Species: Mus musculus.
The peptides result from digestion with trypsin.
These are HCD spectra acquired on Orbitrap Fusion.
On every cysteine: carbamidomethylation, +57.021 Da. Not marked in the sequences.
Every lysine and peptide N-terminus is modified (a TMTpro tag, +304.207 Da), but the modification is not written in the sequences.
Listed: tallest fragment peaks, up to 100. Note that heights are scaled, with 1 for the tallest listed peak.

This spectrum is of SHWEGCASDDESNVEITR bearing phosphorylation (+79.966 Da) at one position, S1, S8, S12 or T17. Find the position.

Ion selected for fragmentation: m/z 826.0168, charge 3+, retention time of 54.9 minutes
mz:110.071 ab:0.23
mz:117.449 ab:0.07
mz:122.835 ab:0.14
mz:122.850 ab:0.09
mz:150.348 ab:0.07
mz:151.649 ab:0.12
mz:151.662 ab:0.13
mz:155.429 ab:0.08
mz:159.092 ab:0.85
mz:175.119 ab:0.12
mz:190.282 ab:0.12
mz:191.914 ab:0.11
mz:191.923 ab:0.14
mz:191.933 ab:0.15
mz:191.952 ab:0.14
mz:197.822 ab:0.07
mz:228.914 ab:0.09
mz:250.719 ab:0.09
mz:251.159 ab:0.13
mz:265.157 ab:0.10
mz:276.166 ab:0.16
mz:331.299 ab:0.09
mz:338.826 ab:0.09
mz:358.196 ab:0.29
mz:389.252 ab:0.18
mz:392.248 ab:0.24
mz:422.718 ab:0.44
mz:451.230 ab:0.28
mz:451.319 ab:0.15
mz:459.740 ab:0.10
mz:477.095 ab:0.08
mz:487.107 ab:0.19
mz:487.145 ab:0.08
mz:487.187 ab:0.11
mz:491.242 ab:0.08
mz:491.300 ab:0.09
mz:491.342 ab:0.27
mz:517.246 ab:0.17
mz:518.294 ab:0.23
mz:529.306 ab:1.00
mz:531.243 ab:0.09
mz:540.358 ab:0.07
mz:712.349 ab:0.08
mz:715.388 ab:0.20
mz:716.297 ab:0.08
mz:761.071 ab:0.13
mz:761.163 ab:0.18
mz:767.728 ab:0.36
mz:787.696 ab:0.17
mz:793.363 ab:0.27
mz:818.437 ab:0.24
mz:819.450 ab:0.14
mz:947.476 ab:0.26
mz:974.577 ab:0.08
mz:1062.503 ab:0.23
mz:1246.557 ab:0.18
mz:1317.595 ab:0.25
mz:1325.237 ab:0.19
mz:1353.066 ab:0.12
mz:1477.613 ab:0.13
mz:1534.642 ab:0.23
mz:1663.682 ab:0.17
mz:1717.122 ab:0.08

Evidence: y7 at 818.437, y8 at 947.476 and y9 at 1062.503. Fits S8. Does not fit S12. Modification at S8 explains b3²⁺ at 358.196, b4²⁺ at 422.718 and b2 at 529.306; modification at S1 does not. Placement on S8 fits y7 at 818.437, y8 at 947.476 and y9 at 1062.503; placement on T17 does not. S8 bears the modification, and the peptide is SHWEGCAS(+79.97)DDESNVEITR.

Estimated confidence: confident, 99%
Fragment ions: [(175.119, "y1"), (276.166, "y2"), (389.252, "y3"), (518.294, "y4"), (818.437, "y7"), (947.476, "y8"), (1062.503, "y9"), (392.248, "b1"), (529.306, "b2"), (265.157, "b2²⁺"), (715.388, "b3"), (358.196, "b3²⁺"), (422.718, "b4²⁺"), (451.230, "b5²⁺"), (531.243, "b6²⁺"), (1246.557, "y11-H3PO4"), (1317.595, "y12-H3PO4"), (1477.613, "y13-H3PO4"), (1534.642, "y14-H3PO4"), (1663.682, "y15-H3PO4"), (716.297, "b10-H3PO4²⁺"), (793.363, "prec-H3PO4³⁺"), (110.071, "imm(H)"), (159.092, "imm(W)")]